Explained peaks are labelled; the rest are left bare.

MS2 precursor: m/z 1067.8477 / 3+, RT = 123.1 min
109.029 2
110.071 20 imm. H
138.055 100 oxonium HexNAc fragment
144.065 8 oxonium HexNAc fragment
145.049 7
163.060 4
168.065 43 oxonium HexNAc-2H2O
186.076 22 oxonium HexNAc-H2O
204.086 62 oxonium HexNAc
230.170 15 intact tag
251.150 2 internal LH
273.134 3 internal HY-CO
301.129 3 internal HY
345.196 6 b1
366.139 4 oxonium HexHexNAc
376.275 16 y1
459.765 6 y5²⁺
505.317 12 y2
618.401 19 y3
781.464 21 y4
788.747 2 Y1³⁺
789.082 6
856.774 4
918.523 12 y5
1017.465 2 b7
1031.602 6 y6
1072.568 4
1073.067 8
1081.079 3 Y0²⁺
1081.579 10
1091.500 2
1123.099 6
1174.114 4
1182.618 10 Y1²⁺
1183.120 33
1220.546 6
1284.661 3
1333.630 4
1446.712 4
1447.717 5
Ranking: {"(+229.16)-DNATQEEILHYLEK(+229.16) carrying about 1038 Da of N-glycan of unsettled composition, taking the precursor as the M+2 isotope peak": 0.90}
Observed mass: 3200.521 Da

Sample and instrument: Biological source: Mus musculus. Recorded for this sample: material: primary lung fibroblasts; tmt channels: control, hypoosmotic, hyperosmotic, low temperature, high temperature (duplicates) mixed in one run. Digest: trypsin. MS/MS on Q Exactive, fragmentation by HCD.